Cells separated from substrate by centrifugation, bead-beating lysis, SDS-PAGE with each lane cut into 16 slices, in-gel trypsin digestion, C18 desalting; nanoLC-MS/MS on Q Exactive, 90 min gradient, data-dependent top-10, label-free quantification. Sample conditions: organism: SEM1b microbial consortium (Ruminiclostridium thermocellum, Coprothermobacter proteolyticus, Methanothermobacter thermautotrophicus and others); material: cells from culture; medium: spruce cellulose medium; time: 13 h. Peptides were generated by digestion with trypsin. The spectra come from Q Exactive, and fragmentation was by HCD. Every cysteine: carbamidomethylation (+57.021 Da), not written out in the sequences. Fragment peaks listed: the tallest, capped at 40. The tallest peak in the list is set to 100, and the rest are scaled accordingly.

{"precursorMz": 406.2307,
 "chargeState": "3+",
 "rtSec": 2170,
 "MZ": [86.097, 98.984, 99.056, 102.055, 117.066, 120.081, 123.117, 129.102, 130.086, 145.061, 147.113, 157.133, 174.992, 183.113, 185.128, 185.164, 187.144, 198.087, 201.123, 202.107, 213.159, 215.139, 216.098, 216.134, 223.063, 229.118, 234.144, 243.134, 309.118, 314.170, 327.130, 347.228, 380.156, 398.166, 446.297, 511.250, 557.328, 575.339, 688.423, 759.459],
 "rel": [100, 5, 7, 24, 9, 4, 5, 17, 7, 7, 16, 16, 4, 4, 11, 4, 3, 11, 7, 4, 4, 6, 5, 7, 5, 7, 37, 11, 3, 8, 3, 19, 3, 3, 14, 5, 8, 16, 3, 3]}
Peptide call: GSALEALEVLSK
Assignment confidence: near certain
PTMs: none
Formula: C53H93N13O19
Theoretical neutral mass: 1215.6711 Da
Error: -0.7 ppm
Backbone bonds with an ion: 9 of 11
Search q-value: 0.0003
Protein's organism: Coprothermobacter proteolyticus
Measured neutral mass: 1215.670 Da
Annotated peaks:
| m/z | ion |
|---|---|
| 147.113 | y1 |
| 234.144 | y2 |
| 347.228 | y3 |
| 446.297 | y4 |
| 575.339 | y5 |
| 688.423 | y6 |
| 759.459 | y7 |
| 145.061 | b2 |
| 216.098 | b3 |
| 129.102 | y1-H2O |
| 130.086 | y1-NH3 |
| 216.134 | y2-H2O |
| 215.139 | y4-NH3++ |
| 557.328 | y5-H2O |
| 198.087 | b3-H2O |
| 511.250 | b6-H2O |
| 117.066 | a2 |
| 157.133 | int. AL-CO |
| 183.113 | int. LS-H2O |
| 185.128 | int. AL |
| 185.164 | int. VL-CO |
| 201.123 | int. LS |
| 213.159 | int. VL |
| 229.118 | int. EV |
| 243.134 | int. LE |
| 314.170 | int. ALE |
| 86.097 | imm. L/I |
| 102.055 | imm. E |